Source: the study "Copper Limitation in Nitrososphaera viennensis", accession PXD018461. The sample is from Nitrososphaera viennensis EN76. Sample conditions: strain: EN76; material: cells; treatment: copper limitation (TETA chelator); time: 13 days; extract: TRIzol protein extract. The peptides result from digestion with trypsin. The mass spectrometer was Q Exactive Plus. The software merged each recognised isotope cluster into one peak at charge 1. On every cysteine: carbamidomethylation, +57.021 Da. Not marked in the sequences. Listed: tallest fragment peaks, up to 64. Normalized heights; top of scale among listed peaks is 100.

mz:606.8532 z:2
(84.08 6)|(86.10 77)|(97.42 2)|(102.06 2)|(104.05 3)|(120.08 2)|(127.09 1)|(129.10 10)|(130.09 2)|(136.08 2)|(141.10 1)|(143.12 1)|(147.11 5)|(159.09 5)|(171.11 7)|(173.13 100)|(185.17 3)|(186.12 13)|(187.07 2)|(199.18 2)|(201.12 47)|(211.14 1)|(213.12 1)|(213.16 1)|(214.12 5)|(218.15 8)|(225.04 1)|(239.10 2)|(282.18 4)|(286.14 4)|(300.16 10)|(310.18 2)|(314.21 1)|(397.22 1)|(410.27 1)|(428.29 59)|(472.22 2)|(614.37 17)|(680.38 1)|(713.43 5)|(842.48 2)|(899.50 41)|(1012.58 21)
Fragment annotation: 84.08: K-NH3 immonium, 86.10: L/I immonium, 102.06: E immonium, 129.10: y1-H2O, 130.09: y1-NH3, 143.12: int IG-CO, 147.11: y1, 159.09: W immonium, 171.11: int IG, 173.13: a2, 187.07: int GE, 201.12: b2, 211.14: int PL, 218.15: y2, 282.18: int PLA, 286.14: int GEV, 300.16: int IGE, 314.21: b3, 397.22: int WPL, 410.27: y4-H2O, 428.29: y4, 472.22: int GEVW, 614.37: y5, 713.43: y6, 842.48: y7, 899.50: y8, 1012.58: y9
Ranking:
1) SIIGEVWPLAK (firm)
Mods: none | Monoisotopic mass: 1211.6914 Da | Mass error: +0.4 ppm | Share of listed intensity explained: 91% | Cleavages seen: 8 of 10 | Taxon: Nitrososphaera viennensis | Neutral mass: 1211.692 Da